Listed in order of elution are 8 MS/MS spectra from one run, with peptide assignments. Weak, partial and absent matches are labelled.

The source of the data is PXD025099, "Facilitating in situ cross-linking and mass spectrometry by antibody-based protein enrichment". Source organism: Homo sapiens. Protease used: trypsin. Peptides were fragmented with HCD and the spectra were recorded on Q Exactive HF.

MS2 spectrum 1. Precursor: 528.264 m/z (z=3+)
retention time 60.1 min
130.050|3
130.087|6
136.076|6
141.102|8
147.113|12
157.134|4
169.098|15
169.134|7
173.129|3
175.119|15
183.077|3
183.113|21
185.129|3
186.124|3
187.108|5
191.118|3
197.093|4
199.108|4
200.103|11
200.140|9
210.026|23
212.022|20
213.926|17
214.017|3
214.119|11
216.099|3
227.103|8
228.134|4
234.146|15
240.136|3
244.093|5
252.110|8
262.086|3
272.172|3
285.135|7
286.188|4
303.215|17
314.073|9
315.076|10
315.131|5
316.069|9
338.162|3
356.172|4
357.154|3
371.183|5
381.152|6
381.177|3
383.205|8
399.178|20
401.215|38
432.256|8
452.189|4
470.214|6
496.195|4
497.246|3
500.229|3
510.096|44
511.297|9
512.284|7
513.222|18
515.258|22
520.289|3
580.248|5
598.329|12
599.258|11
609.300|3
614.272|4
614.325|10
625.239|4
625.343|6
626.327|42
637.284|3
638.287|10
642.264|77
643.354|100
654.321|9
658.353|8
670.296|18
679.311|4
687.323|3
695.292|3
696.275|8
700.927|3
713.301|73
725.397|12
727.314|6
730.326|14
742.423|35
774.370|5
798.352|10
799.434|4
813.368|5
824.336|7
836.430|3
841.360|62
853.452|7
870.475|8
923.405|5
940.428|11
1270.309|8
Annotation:
130.087	y1-NH3+
147.113	y1+
186.124	internal VN-CO
199.108	internal PE-CO
200.103	internal AQ
200.140	internal QV-CO
214.119	internal VN
216.099	internal NE-CO
227.103	internal PE
228.134	internal QV
244.093	internal NE
252.110	internal HN
285.135	internal FH
286.188	y2-NH3+
303.215	y2+
315.131	internal NEA
357.154	b6++
371.183	a3+
381.152	internal HNE
383.205	internal PER
399.178	b3+
432.256	y3+
452.189	internal HNEA
496.195	b4-NH3+
497.246	internal NPER
511.297	y4-H2O+
512.284	y4-NH3+
513.222	b4+
614.272	a5+
625.239	b5-NH3+
625.343	y5-H2O+
626.327	y5-NH3+
642.264	b5+
643.354	y5+
695.292	b6-H2O+
696.275	b6-NH3+
713.301	b6+
725.397	y6-NH3+
742.423	y6+
813.368	a7+
824.336	b7-NH3+
841.360	b7+
853.452	y7-NH3+
870.475	y7+
923.405	b8-NH3+
940.428	b8+
Ranking: {"(carb)-AFHNEAQVNPERK": 0.90}
Calculated mass: 1581.7648 Da; Share of listed intensity explained: 58%

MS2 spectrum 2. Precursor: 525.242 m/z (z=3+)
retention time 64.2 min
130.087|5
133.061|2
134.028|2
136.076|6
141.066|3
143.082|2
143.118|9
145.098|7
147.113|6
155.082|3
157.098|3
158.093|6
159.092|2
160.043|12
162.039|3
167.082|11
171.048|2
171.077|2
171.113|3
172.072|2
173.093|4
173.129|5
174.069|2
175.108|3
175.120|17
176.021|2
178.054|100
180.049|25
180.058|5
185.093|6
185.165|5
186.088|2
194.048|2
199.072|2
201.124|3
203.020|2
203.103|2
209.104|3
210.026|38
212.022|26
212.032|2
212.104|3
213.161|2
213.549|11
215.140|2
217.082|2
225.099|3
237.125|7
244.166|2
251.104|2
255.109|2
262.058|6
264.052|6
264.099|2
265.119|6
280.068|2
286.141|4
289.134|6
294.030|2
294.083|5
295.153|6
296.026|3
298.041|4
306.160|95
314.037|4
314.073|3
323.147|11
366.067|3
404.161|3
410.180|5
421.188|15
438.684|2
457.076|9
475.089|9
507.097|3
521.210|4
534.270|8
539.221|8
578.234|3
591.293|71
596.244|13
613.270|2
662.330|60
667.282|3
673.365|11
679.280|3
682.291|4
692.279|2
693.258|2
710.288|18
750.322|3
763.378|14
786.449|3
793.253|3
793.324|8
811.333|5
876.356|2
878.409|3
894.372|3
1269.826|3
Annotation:
143.118	internal GL-CO
145.098	internal TA-CO
155.082	internal TA-H2O
158.093	a2+
171.113	internal GL
172.072	internal GN
173.093	internal TA
175.108	internal TT-CO
175.120	y1+
185.093	internal TT-H2O
186.088	b2+
199.072	internal SE-H2O
203.103	internal TT
209.104	internal AH
217.082	internal SE
225.099	internal HS
286.141	internal GLD
289.134	y2-NH3+
295.153	a3+
306.160	y2+
323.147	b3+
404.161	y3-NH3+
410.180	b4+
421.188	y3+
521.210	b5-H2O+
534.270	y4+
539.221	b5+
578.234	b6-H2O+
591.293	y5+
596.244	b6+
662.330	y6+
682.291	a7+
692.279	b7-H2O+
693.258	b7-NH3+
710.288	b7+
763.378	y7+
793.324	b8-H2O+
811.333	b8+
894.372	b9-H2O+
Ranking: {"(carb)-AAHSEGNTTAGLDMR": 0.85, "something else": 0.15}
Calculated mass: 1572.6951 Da; Share of listed intensity explained: 52%

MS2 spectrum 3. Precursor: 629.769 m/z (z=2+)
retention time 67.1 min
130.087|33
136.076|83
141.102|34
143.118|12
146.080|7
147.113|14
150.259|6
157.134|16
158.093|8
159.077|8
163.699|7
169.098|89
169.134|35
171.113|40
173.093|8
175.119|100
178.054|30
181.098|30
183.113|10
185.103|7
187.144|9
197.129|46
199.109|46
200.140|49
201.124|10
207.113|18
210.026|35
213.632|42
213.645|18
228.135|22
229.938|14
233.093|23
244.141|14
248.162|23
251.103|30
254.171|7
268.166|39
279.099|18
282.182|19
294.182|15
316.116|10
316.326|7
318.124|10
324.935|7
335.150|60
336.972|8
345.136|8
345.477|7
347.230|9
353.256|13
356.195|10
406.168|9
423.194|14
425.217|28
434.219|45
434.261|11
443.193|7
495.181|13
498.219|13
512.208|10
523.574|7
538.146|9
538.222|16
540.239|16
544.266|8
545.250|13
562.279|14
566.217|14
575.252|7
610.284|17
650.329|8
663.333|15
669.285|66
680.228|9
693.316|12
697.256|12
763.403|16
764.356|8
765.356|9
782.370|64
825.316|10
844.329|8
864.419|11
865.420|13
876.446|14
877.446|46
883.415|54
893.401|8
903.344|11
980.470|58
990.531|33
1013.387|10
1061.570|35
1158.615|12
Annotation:
158.093	y1-NH3+
175.119	y1+
200.140	a2+
228.135	b2+
318.124	y2-NH3+
335.150	y2+
356.195	b3+
434.219	y3+
495.181	b4+
538.222	a5+
544.266	y4-H2O+
545.250	y4-NH3+
562.279	y4+
566.217	b5+
680.228	b6-NH3+
693.316	y5+
697.256	b6+
764.356	y6+
825.316	b7+
903.344	y7+
1013.387	y8-H2O+
Ranking: {"NLQDAMQVC(cam)R plus an aluminium ion in place of three protons (+23.958 Da), site not determined": 0.90}

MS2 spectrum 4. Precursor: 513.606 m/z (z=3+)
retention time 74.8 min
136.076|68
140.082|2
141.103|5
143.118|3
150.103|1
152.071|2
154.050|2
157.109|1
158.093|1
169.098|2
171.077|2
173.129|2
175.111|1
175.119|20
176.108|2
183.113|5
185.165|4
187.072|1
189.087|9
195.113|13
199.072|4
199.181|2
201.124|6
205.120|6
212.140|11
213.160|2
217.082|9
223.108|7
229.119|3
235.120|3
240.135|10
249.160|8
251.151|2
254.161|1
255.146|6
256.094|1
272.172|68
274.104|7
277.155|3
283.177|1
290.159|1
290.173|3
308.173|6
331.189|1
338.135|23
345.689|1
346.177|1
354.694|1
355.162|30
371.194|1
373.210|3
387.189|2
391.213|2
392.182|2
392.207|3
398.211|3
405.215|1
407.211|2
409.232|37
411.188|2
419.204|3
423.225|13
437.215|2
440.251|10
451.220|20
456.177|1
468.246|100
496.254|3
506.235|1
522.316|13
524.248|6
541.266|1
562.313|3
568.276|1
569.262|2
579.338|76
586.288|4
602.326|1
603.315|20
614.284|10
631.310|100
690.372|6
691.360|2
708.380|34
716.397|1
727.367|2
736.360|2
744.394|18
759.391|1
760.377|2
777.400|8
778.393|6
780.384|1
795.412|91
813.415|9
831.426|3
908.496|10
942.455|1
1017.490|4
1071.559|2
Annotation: none
Ranking: unassigned

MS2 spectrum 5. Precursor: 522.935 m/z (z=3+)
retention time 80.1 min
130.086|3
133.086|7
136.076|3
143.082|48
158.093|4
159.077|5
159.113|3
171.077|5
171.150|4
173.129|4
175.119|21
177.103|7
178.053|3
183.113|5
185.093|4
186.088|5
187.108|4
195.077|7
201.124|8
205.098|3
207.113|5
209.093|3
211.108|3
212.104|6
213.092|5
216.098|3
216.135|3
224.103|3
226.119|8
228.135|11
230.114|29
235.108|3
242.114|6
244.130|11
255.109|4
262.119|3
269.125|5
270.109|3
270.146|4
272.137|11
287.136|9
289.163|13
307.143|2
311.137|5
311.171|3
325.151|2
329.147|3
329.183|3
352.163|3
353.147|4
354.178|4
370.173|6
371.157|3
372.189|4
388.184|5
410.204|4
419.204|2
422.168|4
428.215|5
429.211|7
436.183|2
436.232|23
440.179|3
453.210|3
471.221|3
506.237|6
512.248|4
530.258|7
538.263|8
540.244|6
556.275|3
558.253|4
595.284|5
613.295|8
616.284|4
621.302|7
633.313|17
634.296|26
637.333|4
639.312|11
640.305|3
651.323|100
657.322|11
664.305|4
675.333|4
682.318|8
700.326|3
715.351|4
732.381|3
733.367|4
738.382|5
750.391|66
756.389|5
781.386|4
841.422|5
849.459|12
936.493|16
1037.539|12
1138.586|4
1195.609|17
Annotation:
143.082	b1+
158.093	y1-NH3+
159.077	internal GT
159.113	internal SV-CO
175.119	y1+
186.088	internal QG
187.108	internal SV
207.113	internal SF-CO
212.104	internal TQ-H2O
216.098	internal QS
216.135	a2+
226.119	b2-H2O+
228.135	internal VQ
230.114	internal TQ
235.108	internal SF
244.130	b2+
262.119	internal FN
269.125	internal TQG-H2O
272.137	y2-NH3+
287.136	internal TQG
289.163	y2+
354.178	b3-H2O+
372.189	b3+
388.184	internal TQGT
419.204	y3-NH3+
429.211	b4+
436.232	y3+
506.237	y4-NH3+
512.248	b5-H2O+
530.258	b5+
613.295	b6-H2O+
633.313	y5-H2O+
634.296	y5-NH3+
651.323	y5+
700.326	b7-H2O+
732.381	y6-H2O+
733.367	y6-NH3+
750.391	y6+
849.459	y7+
936.493	y8+
1037.539	y9+
1138.586	y10+
1195.609	y11+
Ranking: {"(carb)-VTQGTTSVVQSFNR": 0.85, "something else": 0.15}
Calculated mass: 1565.7798 Da; Share of listed intensity explained: 68%

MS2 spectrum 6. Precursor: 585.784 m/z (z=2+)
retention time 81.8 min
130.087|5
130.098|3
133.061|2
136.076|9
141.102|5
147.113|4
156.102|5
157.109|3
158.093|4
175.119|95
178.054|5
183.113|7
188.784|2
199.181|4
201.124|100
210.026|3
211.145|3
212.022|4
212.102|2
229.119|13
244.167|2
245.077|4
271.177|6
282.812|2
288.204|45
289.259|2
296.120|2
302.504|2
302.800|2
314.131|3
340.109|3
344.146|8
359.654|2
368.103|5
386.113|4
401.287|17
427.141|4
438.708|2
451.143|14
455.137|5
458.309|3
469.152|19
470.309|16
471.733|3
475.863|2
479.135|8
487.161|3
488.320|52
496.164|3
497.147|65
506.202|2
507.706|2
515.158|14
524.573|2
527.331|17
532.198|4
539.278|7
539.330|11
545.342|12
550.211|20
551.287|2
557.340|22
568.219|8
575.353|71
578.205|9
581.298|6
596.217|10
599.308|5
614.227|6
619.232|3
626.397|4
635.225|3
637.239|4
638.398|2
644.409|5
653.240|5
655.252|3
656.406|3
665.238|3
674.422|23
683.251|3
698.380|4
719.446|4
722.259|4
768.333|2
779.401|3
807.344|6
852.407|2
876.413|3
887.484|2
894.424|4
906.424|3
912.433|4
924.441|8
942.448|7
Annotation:
157.109	y1-H2O+
158.093	y1-NH3+
175.119	y1+
201.124	a2+
229.119	b2+
271.177	y2-NH3+
288.204	y2+
340.109	internal E(al)VS
344.146	b3+
368.103	internal DE(al)V
401.287	y3+
427.141	internal E(al)VSS
455.137	internal DE(al)VS
469.152	a4+
470.309	y4-H2O+
471.733	y8++
479.135	b4-H2O+
488.320	y4+
497.147	b4+
557.340	y5-H2O+
568.219	a5+
575.353	y5+
578.205	b5-H2O+
596.217	b5+
655.252	a6+
656.406	y6-H2O+
665.238	b6-H2O+
674.422	y6+
683.251	b6+
924.441	y8-H2O+
942.448	y8+
Ranking: {"DIDEVSSLLR with an aluminium ion in place of three protons (+23.958 Da) (unlocalised)": 0.90}

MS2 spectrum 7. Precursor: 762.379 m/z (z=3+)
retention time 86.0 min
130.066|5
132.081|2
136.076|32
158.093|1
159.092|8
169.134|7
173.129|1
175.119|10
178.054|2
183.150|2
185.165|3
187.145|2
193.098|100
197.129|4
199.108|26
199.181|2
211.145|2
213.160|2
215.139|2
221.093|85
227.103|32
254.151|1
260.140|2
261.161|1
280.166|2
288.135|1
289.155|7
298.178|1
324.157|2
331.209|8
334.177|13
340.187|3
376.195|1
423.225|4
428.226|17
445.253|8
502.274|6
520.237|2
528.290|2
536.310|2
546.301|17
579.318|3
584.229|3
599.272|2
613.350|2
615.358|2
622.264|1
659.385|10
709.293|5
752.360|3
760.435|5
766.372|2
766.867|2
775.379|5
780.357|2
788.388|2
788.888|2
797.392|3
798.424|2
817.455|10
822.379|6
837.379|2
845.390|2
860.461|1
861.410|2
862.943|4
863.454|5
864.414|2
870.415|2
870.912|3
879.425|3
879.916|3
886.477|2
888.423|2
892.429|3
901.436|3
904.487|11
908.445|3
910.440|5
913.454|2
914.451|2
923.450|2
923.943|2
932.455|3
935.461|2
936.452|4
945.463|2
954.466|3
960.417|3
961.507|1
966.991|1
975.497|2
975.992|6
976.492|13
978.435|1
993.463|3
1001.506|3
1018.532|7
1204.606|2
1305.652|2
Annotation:
136.076	Y immonium
158.093	y1-NH3+
159.092	W immonium
169.134	internal PV-CO
175.119	y1+
183.150	internal LP-CO
187.145	internal TL-CO
193.098	a2+
197.129	internal PV
211.145	internal LP
215.139	internal TL
221.093	b2+
260.140	internal TW-CO
280.166	internal PVT-H2O
288.135	internal TW
298.178	internal PVT
331.209	y3+
334.177	b3+
428.226	y4-NH3+
445.253	y4+
528.290	y5-H2O+
546.301	y5+
584.229	b5+
659.385	y6+
752.360	a7+
760.435	y7+
780.357	b7+
817.455	y8+
886.477	y9-H2O+
904.487	y9+
1001.506	y10-NH3+
1018.532	y10+
1204.606	y11+
1305.652	y12+
Ranking: {"GYLPEPVTVTWNSGTLTNGVR plus an aluminium ion in place of three protons (+23.958 Da), site not determined": 0.90}

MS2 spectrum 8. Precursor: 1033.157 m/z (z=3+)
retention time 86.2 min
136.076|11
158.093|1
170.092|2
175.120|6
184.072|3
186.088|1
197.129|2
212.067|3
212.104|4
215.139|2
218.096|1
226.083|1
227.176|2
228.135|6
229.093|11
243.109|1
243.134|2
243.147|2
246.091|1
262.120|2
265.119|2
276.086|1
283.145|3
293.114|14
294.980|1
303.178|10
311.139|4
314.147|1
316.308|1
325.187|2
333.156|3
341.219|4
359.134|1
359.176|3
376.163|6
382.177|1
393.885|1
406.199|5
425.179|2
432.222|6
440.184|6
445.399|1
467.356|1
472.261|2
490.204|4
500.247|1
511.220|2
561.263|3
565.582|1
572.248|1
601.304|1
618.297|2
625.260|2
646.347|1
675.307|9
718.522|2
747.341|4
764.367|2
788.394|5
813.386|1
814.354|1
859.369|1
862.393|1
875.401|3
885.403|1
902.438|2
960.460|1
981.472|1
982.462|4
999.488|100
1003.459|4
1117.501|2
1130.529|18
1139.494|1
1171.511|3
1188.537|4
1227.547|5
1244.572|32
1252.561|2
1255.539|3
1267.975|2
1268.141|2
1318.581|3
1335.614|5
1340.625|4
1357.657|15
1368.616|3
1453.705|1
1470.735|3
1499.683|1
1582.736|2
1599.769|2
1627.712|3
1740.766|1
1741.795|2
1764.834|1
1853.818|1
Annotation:
136.076	Y immonium
158.093	y1-NH3+
175.120	y1+
186.088	internal NA
212.067	b2-NH3+
212.104	internal PN
215.139	internal EI-CO
218.096	internal NM-CO
227.176	internal IL
228.135	internal LN
229.093	b2+
243.109	internal QN
243.134	internal EI
243.147	internal NK
246.091	internal NM
262.120	internal NF
265.119	internal YE-CO
283.145	internal FY-CO
293.114	internal YE
303.178	y2+
311.139	internal FY
314.147	internal QNA
325.187	internal PNL
333.156	internal NAF
341.219	internal ILN
359.134	b3-NH3+
359.176	internal LNM
376.163	b3+
382.177	internal AFY
406.199	internal YEI
432.222	y3+
440.184	internal FYE
472.261	internal ILNM
490.204	b4+
500.247	y8++
511.220	internal AFYE
561.263	y4+
618.297	b5+
675.307	y5+
747.341	b6+
788.394	y6+
814.354	b13++
862.393	b14-NH3++
875.401	b7+
885.403	y7-NH3+
902.438	y7+
981.472	y8-H2O+
982.462	y8-NH3+
999.488	y8+
1003.459	b8+
1117.501	b9+
1130.529	y9+
1171.511	b10-NH3+
1188.537	b10+
1227.547	y10-NH3+
1244.572	y10+
1318.581	b11-NH3+
1335.614	b11+
1340.625	y11-NH3+
1357.657	y11+
1453.705	y12-NH3+
1470.735	y12+
1582.736	y13-NH3+
1599.769	y13+
1627.712	b13+
Ranking: {"NNFNKEQQNAFYEILNMPNLNEEQR": 0.99}
Calculated mass: 3096.4359 Da; Share of listed intensity explained: 89%